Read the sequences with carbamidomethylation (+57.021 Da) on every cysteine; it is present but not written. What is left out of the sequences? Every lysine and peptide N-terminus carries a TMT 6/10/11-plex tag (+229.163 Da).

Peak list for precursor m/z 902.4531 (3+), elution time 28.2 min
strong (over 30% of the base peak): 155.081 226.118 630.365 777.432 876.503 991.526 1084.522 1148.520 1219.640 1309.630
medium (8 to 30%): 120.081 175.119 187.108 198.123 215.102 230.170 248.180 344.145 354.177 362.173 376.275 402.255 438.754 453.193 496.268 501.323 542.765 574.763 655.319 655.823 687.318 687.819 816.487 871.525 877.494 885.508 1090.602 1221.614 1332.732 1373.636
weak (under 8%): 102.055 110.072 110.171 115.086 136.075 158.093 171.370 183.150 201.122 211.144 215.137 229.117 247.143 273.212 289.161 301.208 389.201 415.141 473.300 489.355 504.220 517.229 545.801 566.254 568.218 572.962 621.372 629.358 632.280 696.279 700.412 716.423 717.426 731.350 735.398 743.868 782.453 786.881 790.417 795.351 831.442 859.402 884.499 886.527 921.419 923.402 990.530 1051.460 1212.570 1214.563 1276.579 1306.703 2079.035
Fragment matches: immonium E = 102.055 | immonium F = 120.081 | int(PG) = 155.081 | y1-NH3 = 158.093 | y1 = 175.119 | int(LP-CO) = 183.150 | int(VD-CO) = 187.108 | int(PQ-CO) = 198.123 | int(TV) = 201.122 | int(LP) = 211.144 | int(VD) = 215.102 | int(PQ) = 226.118 | int(VE) = 229.117 | tag ion = 230.170 | int(FV) = 247.143 | a1 = 273.212 | b1 = 301.208 | int(DVE) = 344.145 | int(PQQ) = 354.177 | int(FVD) = 362.173 | b2 = 402.255 | y3 = 453.193 | b3 = 501.323 | y4-CH4SO = 504.220 | y8-H2O 2+ = 517.229 | y9-CH4SO 2+ = 542.765 | y9-NH3 2+ = 566.254 | y4 = 568.218 | y9 2+ = 574.763 | b4 = 630.365 | y5-CH4SO = 632.280 | y12-CH4SO 2+ = 655.319 | y12-CH4SO 2+ 13C = 655.823 | y12 2+ = 687.318 | y12 2+ 13C = 687.819 | y5 = 696.279 | y6-CH4SO = 731.350 | y13 2+ = 743.868 | b5 = 777.432 | y6 = 795.351 | b6 = 876.503 | y7 = 923.402 | b7 = 991.526 | y8 = 1051.460 | y9-CH4SO = 1084.522 | b8 = 1090.602 | y9 = 1148.520 | b9 = 1219.640 | y11 = 1276.579 | y12-CH4SO = 1309.630 | b10 = 1332.732 | y12 = 1373.636
Likeliest peptide: ATVEFVDVELPGAPQQVQDM[+15.9949]MR (prob. 50%); alternatively ATVEFVDVELPGAPQQVQDMM[+15.9949]R (prob. 50%)
Positional isomers that this scan does not fully resolve.
Precursor neutral mass: 2704.337 Da

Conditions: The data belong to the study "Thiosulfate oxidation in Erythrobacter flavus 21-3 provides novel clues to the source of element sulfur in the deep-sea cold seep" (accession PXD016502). This sample is of Qipengyuania flava origin. Sample conditions: strain: 21-3; genome: CP032228; material: cells; genotype: wild type; medium: 2216E marine broth in artificial seawater. The proteins had been digested by trypsin. Fragment spectra were generated by HCD and measured on Q Exactive Plus.